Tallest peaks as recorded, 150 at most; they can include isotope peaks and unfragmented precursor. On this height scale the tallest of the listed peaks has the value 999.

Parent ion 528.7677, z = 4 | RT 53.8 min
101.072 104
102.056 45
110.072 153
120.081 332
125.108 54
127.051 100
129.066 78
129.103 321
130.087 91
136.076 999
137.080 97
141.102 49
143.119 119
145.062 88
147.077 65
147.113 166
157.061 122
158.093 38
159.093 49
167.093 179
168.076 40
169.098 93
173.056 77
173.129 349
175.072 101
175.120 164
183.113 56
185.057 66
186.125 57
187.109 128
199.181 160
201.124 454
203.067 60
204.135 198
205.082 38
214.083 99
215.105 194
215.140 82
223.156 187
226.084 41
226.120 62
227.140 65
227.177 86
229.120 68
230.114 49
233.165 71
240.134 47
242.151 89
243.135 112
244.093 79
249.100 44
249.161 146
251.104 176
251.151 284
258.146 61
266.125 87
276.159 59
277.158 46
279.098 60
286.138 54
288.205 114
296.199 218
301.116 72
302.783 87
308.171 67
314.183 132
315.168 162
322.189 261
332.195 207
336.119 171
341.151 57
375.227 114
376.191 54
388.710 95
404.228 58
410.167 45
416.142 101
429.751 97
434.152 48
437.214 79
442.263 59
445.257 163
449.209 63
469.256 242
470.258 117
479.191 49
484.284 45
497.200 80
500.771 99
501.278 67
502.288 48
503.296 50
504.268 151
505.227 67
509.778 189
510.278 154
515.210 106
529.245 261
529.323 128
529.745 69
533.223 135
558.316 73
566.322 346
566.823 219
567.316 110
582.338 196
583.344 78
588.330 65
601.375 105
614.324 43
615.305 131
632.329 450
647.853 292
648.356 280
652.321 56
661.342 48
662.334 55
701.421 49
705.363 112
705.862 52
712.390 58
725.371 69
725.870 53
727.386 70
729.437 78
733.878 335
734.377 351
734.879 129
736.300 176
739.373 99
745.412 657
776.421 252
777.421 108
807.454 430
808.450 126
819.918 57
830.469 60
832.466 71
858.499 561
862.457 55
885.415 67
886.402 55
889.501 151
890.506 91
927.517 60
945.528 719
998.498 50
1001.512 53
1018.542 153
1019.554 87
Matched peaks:
  147.113 y1 +K
  204.135 y2 +G
  332.195 y3 +Q
  469.256 y4 +H
  582.338 y5 +I
  776.421 y6 +H[Carbamidomethyl]
  388.710 y6++
  889.501 y7 +L
  445.257 y7++
  1018.542 y8 +E
  509.778 y8++
  566.322 y9++ +L
  647.853 y10++ +Y
  705.363 y11++ +D
  733.878 y12++ +G
  862.457 y15++ +SGL
  215.105 b2 +VD
  533.223 b6
  129.103 y1-H2O
  130.087 y1-NH3
  186.125 y2-H2O
  314.183 y3-H2O
  315.168 y3-NH3
  1001.512 y8-NH3
  500.771 y8-H2O++
  725.371 y12-NH3++
  515.210 b6-H2O
  187.109 a2
  505.227 a6
  240.134 internal SGL-H2O
  258.146 internal SGL
  336.119 internal GDY
  437.214 internal ELH[Carbamidomethyl]
  558.316 internal LH[Carbamidomethyl]IH
  101.072 Imm-Q
  102.056 Imm-E
  110.072 Imm-H
  136.076 Imm-Y
  137.080 Imm-Y M+1
  470.258 y4 M+1
  510.278 y8++ M+1
  566.823 y9++ M+1
  583.344 y5 M+1
  648.356 y10++ M+1
  705.862 y11++ M+1
  725.870 y12-NH3++ M+1
  734.377 y12++ M+1
  734.879 y12++ M+2
  777.421 y6 M+1
  890.506 y7 M+1
  1019.554 y8 M+1
Suggested sequence: VDSSSGLGDYLELH[Carbamidomethyl]IHQGK [very likely, 90%]
Mods: carbamidomethylation on H14; Chemical formula: C91H142N26O32; Calculated monoisotopic mass: 2111.0283 Da; Mass error: +6.3 ppm; Bonds covered: 15 of 18; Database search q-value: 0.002; Neutral mass: 2111.042 Da; Residues whose order the peaks leave open: V1-D2, S5-G6

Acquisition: The study covers Mus musculus and Rattus norvegicus. Proteins were subjected to digestion with trypsin. How were the ions fragmented? By HCD.